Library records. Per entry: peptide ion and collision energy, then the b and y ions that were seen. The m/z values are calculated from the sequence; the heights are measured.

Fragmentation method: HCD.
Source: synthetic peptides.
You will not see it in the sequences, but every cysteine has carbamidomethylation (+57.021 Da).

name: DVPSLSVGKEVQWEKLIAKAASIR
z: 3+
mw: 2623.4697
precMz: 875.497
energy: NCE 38
mzs: [175.119, 215.103, 288.203, 375.235, 446.272, 517.309, 535.856, 645.404, 693.417, 716.441, 806.980, 829.525, 871.502, 883.488, 935.549, 942.609, 964.060, 1013.594, 1057.110, 1070.704, 1157.168, 1199.747, 1205.694, 1385.826, 1513.885]
intensities: [95, 26, 6, 6, 23, 44, 13, 40, 9, 100, 12, 87, 11, 13, 11, 63, 41, 19, 18, 34, 7, 24, 10, 20, 5]
label: ["y1", "b2", "y2", "y3", "y4", "y5", "y10(2+)", "y6", "y12(2+)", "y7", "y14(2+)", "y8", "y15(2+)", "b9", "y16(2+)", "y9", "y17(2+)", "y18(2+)", "y19(2+)", "y10", "y21(2+)", "y11", "y22(2+)", "y12", "y13"]

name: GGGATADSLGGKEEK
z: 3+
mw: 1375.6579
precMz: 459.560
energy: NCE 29
mzs: [115.050, 147.113, 172.072, 243.109, 276.155, 324.172, 344.156, 405.198, 424.230, 481.743, 517.262, 567.786, 590.314, 603.304, 631.815, 647.336, 760.420, 847.452, 962.479, 1033.516]
intensities: [17, 10, 21, 8, 8, 3, 3, 6, 8, 22, 43, 100, 5, 20, 34, 27, 6, 10, 11, 3]
label: ["b2", "y1", "b3", "b4", "y2", "y6(2+)", "b5", "y3", "y8(2+)", "y9(2+)", "y10(2+)", "y11(2+)", "y5", "y12(2+)", "y13(2+)", "y6", "y7", "y8", "y9", "y10"]

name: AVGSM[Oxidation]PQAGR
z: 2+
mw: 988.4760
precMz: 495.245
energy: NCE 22
mzs: [171.113, 175.119, 410.193, 459.727, 462.202, 528.289, 675.324, 762.356, 819.378]
intensities: [27, 11, 70, 12, 12, 78, 12, 9, 100]
label: ["b2", "y1", "y8(2+)", "y9(2+)", "b5", "y5", "y6", "y7", "y8"]

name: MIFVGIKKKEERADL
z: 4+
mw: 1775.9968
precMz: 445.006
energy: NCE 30
mzs: [132.102, 245.132, 429.586, 462.609, 474.267, 494.775, 511.631, 549.326, 558.822, 615.364, 643.875, 693.409, 732.352, 766.943, 860.447, 988.542]
intensities: [46, 5, 8, 11, 9, 5, 44, 29, 34, 7, 100, 80, 9, 35, 9, 8]
label: ["y1", "b2", "y11(3+)", "y12(3+)", "y4", "y8(2+)", "y13(3+)", "y14(3+)", "y9(2+)", "y10(2+)", "y11(2+)", "y12(2+)", "y6", "y13(2+)", "y7", "y8"]

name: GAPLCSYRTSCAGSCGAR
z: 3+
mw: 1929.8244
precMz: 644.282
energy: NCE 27
mzs: [129.066, 175.119, 226.119, 339.203, 463.208, 499.233, 591.759, 607.262, 627.274, 673.290, 678.299, 716.806, 796.822, 838.329, 853.364, 901.890, 925.361, 1026.409]
intensities: [3, 2, 6, 2, 1, 2, 3, 5, 1, 7, 4, 29, 100, 2, 28, 34, 1, 1]
label: ["b2", "y1", "b3", "b4", "y4", "b5", "y11(2+)", "y6", "b11(2+)", "y12(2+)", "y7", "y13(2+)", "y14(2+)", "y8", "y15(2+)", "y16(2+)", "y9", "y10"]

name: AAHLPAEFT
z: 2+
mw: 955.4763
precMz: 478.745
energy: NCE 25
mzs: [120.066, 267.134, 280.140, 281.161, 345.682, 393.224, 419.216, 490.277, 561.314, 564.266, 690.357, 837.425]
intensities: [33, 50, 15, 1, 10, 41, 12, 2, 11, 2, 100, 38]
label: ["y1", "y2", "b3", "b6(2+)", "b7(2+)", "b4", "b8(2+)", "b5", "b6", "y5", "b7", "b8"]

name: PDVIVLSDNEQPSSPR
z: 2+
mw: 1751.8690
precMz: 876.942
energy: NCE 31
mzs: [175.119, 213.087, 272.172, 312.155, 359.204, 425.239, 446.236, 524.308, 543.289, 615.291, 637.392, 664.826, 671.347, 724.424, 800.390, 839.451, 914.433, 1029.460, 1082.536, 1116.492, 1210.595, 1229.576, 1328.644, 1441.728, 1540.797, 1655.823]
intensities: [2, 46, 10, 100, 5, 55, 2, 32, 39, 1, 9, 1, 11, 2, 5, 1, 14, 13, 1, 49, 2, 49, 35, 10, 2, 1]
label: ["y1", "b2", "y2", "b3", "y3", "b4", "y4", "b5", "y5", "y11(2+)", "b6", "y12(2+)", "y6", "b7", "y7", "b8", "y8", "y9", "b10", "y10", "b11", "y11", "y12", "y13", "y14", "y15"]

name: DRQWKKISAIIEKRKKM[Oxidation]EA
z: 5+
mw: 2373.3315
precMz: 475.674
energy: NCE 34
mzs: [272.135, 348.198, 357.688, 366.133, 371.877, 383.553, 400.194, 409.572, 421.248, 421.735, 453.763, 478.277, 518.284, 521.793, 557.312, 574.826, 586.273, 613.854, 631.368, 666.887, 710.403, 714.368, 778.424]
intensities: [7, 3, 2, 5, 4, 9, 6, 2, 8, 15, 25, 25, 53, 11, 100, 96, 13, 35, 16, 4, 6, 19, 3]
label: ["b2", "b8(3+)", "b5(2+)", "y3", "b9(3+)", "y9(3+)", "b3", "b10(3+)", "y10(3+)", "b6(2+)", "y7(2+)", "b7(2+)", "y8(2+)", "b8(2+)", "b9(2+)", "y9(2+)", "b4", "b10(2+)", "y10(2+)", "y11(2+)", "y12(2+)", "b5", "y6"]

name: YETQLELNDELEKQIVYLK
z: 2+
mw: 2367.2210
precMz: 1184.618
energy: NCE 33
mzs: [147.113, 260.197, 293.113, 394.161, 423.260, 522.219, 522.329, 635.304, 635.413, 763.471, 764.346, 877.430, 891.566, 1020.609, 1038.565, 1377.762, 1491.805, 1604.889, 1733.932, 1847.016]
intensities: [46, 44, 89, 31, 100, 39, 49, 65, 21, 40, 35, 19, 37, 22, 35, 36, 87, 85, 70, 41]
label: ["y1", "y2", "b2", "b3", "y3", "b4", "y4", "b5", "y5", "y6", "b6", "b7", "y7", "y8", "y17(2+)", "y11", "y12", "y13", "y14", "y15"]

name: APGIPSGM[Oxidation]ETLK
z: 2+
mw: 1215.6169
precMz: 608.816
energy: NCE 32
mzs: [147.113, 169.097, 226.119, 260.197, 339.203, 361.245, 436.255, 439.718, 490.287, 496.260, 573.297, 637.323, 694.344, 727.344, 781.376, 856.387, 878.429, 957.435, 991.513, 1048.534, 1145.587]
intensities: [2, 13, 51, 1, 25, 2, 1, 14, 1, 1, 5, 1, 3, 1, 5, 1, 100, 1, 1, 6, 1]
label: ["y1", "b2", "b3", "y2", "b4", "y3", "b5", "y8(2+)", "y4", "y9(2+)", "y11(2+)", "y5", "y6", "b8", "y7", "b9", "y8", "b10", "y9", "y10", "y11"]

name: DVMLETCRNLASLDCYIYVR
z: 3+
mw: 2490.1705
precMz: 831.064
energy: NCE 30
mzs: [175.119, 215.103, 346.143, 437.251, 616.792, 695.826, 873.429, 889.897, 952.461, 988.456, 1016.983, 1073.525, 1139.045, 1188.572, 1188.579]
intensities: [48, 75, 62, 34, 35, 71, 51, 40, 62, 79, 100, 67, 40, 38, 38]
label: ["y1", "b2", "b3", "y3", "b10(2+)", "b12(2+)", "y6", "b15(2+)", "y15(2+)", "y7", "y16(2+)", "y17(2+)", "y18(2+)", "y9", "y19(2+)"]

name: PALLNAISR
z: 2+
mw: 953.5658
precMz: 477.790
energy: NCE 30
mzs: [169.097, 175.119, 262.151, 282.181, 375.235, 395.265, 446.272, 560.315, 673.399, 786.483, 857.520]
intensities: [96, 20, 9, 55, 12, 7, 18, 80, 79, 100, 75]
label: ["b2", "y1", "y2", "b3", "y3", "b4", "y4", "y5", "y6", "y7", "y8"]

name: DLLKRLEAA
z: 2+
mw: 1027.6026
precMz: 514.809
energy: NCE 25
mzs: [161.092, 229.118, 290.135, 342.202, 344.211, 400.753, 403.219, 434.766, 457.295, 470.285, 559.320, 626.398, 687.415, 739.482, 800.499, 868.525]
intensities: [13, 65, 2, 13, 8, 88, 3, 72, 100, 66, 35, 8, 77, 7, 55, 13]
label: ["y2", "b2", "y3", "b3", "y6(2+)", "y7(2+)", "y4", "b7(2+)", "y8(2+)", "b8(2+)", "y5", "b5", "y6", "b6", "y7", "b7"]

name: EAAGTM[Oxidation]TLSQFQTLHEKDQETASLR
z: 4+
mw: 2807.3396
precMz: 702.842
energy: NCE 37
mzs: [175.119, 201.087, 272.124, 288.203, 375.235, 446.272, 476.248, 547.320, 588.796, 657.326, 673.336, 676.362, 713.868, 764.392, 804.421, 828.421, 901.955, 919.448, 965.984, 1009.500, 1047.543, 1066.043, 1116.566, 1176.585, 1313.644, 1426.729, 1527.776]
intensities: [58, 59, 9, 12, 20, 38, 12, 64, 16, 100, 22, 38, 35, 53, 53, 34, 61, 65, 14, 86, 57, 26, 15, 46, 52, 11, 12]
label: ["y1", "b2", "b3", "y2", "y3", "y4", "y12(3+)", "y5", "y10(2+)", "y11(2+)", "y17(3+)", "y6", "y12(2+)", "y13(2+)", "y7", "y14(2+)", "y15(2+)", "y8", "y16(2+)", "y17(2+)", "y9", "y18(2+)", "y19(2+)", "y10", "y11", "y12", "y13"]